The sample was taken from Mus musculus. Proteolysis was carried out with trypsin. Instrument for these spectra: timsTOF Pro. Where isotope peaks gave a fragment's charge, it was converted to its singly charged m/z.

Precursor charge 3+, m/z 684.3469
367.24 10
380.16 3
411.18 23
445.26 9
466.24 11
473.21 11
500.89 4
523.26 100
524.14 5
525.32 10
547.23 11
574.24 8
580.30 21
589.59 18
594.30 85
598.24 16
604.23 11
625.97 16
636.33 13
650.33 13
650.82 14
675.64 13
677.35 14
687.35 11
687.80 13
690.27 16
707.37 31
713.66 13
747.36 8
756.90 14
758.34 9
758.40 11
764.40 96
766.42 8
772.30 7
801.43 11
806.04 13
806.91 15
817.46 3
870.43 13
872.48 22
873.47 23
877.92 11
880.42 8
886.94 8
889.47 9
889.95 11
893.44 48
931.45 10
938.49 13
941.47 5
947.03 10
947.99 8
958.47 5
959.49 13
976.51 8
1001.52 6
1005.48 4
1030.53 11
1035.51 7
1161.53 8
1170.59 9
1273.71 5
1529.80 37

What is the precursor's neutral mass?
A neutral mass of 2050.019 Da follows from (m/z − 1.00728) × 3.

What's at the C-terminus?
Arginine, symbol R.

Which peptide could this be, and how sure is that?
SAPIRPSYSAQEGLAGYQR (prob. 99%)

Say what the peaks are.
523.26 y4, 764.40 y7, 594.30 y5, 893.44 y8, 707.37 y6, 872.48 b8, 959.49 b9, 889.95 y16-NH3++, 466.24 y3, 1030.53 b10, 525.32 b5, 941.47 b9-H2O

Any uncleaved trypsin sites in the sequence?
None.

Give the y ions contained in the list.
y3, y4, y5, y6, y7 and y8.

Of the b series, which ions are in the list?
b5, b8, b9 and b10.